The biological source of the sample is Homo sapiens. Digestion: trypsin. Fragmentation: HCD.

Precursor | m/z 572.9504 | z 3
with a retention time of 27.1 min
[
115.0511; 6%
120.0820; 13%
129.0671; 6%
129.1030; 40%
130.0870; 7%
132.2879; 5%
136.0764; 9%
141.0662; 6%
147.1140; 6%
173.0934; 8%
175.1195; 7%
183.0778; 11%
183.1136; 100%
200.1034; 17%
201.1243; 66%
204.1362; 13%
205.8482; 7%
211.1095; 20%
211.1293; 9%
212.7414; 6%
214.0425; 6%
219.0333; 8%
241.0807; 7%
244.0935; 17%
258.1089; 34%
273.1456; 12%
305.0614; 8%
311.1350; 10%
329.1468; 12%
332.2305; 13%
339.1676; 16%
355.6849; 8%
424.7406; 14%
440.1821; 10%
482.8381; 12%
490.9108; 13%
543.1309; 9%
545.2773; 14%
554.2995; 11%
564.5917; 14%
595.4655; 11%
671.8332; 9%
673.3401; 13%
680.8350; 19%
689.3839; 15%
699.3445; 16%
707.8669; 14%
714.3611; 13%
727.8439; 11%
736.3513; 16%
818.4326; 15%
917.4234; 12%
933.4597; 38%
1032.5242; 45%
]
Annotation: 201.1243 [a2], 1032.5242 [y9], 129.1030 [y1-H2O], 933.4597 [y8], 211.1095 [b2-H2O], 680.8350 [y12^2], 339.1676 [b3-H2O], 736.3513 [y13-NH3^2], 818.4326 [y7], 689.3839 [y6], 204.1362 [y2], 332.2305 [y3], 329.1468 [QEA internal], 311.1350 [QEA-H2O internal], 671.8332 [y12-H2O^2], 130.0870 [y1-NH3], 147.1140 [y1]
Leading candidate: EVQEAQVN[+0.9840]EEEVKGK
Conf.: near certain
Next best: n/a
Modified residues: deamidation on N8 | Molecular formula: C71H117N19O30 | Calculated monoisotopic mass: 1715.8214 Da | Error: +4.7 ppm | Cleavages seen: 8 of 14 | Taxon: Homo sapiens | Observed mass: 1715.829 Da